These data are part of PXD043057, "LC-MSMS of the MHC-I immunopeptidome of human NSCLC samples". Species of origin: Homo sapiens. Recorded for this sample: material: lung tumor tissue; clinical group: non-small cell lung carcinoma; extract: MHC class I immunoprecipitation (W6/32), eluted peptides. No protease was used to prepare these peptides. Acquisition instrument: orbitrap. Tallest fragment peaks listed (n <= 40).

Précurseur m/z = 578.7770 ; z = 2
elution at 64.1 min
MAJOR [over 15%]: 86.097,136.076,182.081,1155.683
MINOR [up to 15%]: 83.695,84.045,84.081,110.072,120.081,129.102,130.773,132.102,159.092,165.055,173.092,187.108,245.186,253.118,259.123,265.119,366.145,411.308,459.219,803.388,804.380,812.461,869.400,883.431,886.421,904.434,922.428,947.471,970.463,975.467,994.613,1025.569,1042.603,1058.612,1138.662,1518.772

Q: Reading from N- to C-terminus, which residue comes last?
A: Tyrosine, i.e. Y.

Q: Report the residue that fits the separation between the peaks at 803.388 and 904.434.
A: Gap 101.046: threonine (T), residue mass 101.048.

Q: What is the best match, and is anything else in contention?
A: WSERLMTAY
Confidence: almost certain, 99%

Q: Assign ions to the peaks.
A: 84.045 = E-18 immonium; 86.097 = L/I immonium; 136.076 = Y immonium; 159.092 = W immonium; 182.081 = y1; 253.118 = y2; 803.388 = b6; 883.431 = y7; 886.421 = b7-18; 904.434 = b7; 947.471 = a8; 970.463 = y8; 975.467 = b8

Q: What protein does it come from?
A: Protein sel-1 homolog 1 (SEL1L, Q9UBV2), residues 555 to 563.

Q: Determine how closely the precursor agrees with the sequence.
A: Calculated m/z: 578.7764; error: +1.0 ppm.

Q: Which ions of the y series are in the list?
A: y1, y2, y7 and y8.